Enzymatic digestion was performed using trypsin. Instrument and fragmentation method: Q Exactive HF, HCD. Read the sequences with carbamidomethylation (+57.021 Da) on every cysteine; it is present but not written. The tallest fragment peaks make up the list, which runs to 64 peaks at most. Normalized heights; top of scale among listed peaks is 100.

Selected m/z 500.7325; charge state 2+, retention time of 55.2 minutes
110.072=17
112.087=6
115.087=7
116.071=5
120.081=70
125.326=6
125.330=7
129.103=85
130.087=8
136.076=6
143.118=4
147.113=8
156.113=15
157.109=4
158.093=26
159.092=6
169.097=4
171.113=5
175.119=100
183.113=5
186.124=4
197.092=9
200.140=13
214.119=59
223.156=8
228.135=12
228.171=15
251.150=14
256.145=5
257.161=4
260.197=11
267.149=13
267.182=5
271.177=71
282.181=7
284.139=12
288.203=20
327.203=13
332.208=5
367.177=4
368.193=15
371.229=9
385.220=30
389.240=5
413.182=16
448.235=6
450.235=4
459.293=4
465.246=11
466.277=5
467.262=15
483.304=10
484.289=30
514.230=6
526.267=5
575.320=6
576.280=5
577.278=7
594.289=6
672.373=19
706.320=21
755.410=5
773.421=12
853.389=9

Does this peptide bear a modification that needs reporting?
None to report.

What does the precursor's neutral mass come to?
999.450 Da, the result of (m/z minus 1.00728) times 2.

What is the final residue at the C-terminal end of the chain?
Arginine (R)

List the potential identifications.
FFEECIR, probability 0.99

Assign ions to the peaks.
175.119 y1, 288.203 y2, 448.235 y3, 577.278 y4, 706.320 y5, 853.389 y6, 157.109 y1-H2O, 158.093 y1-NH3, 271.177 y2-NH3, 267.149 a2, 112.087 imm R-NH3, 120.081 imm F

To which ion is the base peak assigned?
The signal at m/z 175.119 corresponds to y1, namely the last residue (R), charge 1+.